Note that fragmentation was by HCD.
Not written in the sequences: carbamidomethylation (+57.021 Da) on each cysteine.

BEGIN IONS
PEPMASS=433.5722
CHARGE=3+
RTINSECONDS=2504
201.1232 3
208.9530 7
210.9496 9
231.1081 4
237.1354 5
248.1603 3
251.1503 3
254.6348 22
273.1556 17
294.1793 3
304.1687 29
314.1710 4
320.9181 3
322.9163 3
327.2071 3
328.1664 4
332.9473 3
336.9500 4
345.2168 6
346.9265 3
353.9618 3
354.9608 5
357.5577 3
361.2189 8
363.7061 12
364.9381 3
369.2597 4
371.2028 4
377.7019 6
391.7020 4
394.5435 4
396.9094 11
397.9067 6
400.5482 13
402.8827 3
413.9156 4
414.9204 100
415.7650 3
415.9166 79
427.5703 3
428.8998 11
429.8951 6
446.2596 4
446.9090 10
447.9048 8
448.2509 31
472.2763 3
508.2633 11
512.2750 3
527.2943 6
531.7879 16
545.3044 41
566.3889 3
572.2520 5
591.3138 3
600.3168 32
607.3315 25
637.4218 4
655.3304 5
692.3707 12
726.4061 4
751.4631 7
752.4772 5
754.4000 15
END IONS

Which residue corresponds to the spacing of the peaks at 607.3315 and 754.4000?
Delta = 147.0685; match: phenylalanine (F) (residue mass 147.0684).

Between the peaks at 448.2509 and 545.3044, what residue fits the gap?
Delta = 97.0535; match: proline (P) (residue mass 97.0528).

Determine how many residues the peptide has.
Number of residues: 11.

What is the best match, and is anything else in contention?
1. VHRVDFPSSVR: high, 98%

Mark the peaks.
237.14 → b2
273.16 → y5++
304.17 → b5++
361.22 → y3
371.20 → int(RVD)
377.70 → b6++
400.55 → y10+++
427.57 → precursor-H2O+++
448.25 → y4
508.26 → int(HRVD)
527.29 → y5-H2O
531.79 → y9++
545.30 → y5
591.31 → y10-H2O++
600.32 → y10++
607.33 → b5
692.37 → y6
726.41 → a6
754.40 → b6